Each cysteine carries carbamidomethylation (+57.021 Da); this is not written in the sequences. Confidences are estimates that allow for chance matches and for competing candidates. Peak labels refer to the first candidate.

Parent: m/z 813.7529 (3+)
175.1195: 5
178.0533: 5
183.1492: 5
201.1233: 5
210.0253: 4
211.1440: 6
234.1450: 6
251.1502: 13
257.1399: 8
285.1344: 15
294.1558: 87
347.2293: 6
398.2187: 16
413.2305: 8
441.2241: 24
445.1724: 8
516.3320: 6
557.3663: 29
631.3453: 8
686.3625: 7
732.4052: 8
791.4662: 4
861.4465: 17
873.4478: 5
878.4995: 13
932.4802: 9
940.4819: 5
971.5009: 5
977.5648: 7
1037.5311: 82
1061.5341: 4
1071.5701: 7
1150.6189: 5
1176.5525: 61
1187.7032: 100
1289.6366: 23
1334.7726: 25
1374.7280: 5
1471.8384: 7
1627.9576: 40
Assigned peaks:
- 940.48: y7+
- 1037.53: y8+
- 1150.62: y9+
- 516.33: b4+
- 732.41: b6+
- 861.45: b7+
- 932.48: b8+
- 1061.53: b9+
- 1176.55: b10+
- 1289.64: b11+
- 445.17: internal PEW[Dioxidation]
Possible sequences:
  RVFITDEAEDLIPEW[Dioxidation]LSFVK - less likely, 35%
Neutral mass: 2438.237 Da

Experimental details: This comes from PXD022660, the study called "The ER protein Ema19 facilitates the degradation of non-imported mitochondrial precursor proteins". The study covers Chlamydomonas reinhardtii and Saccharomyces cerevisiae. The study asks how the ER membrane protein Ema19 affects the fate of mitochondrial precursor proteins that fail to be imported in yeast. Recorded for this sample: material: cell lysate; medium: full medium with 2% glucose; extract: GFP-Trap co-immunoprecipitation, on-bead tryptic digest. Digested with trypsin. These spectra were measured on Q Exactive HF. Processing: isotope clusters collapsed and converted to charge 1; other peaks left as measured.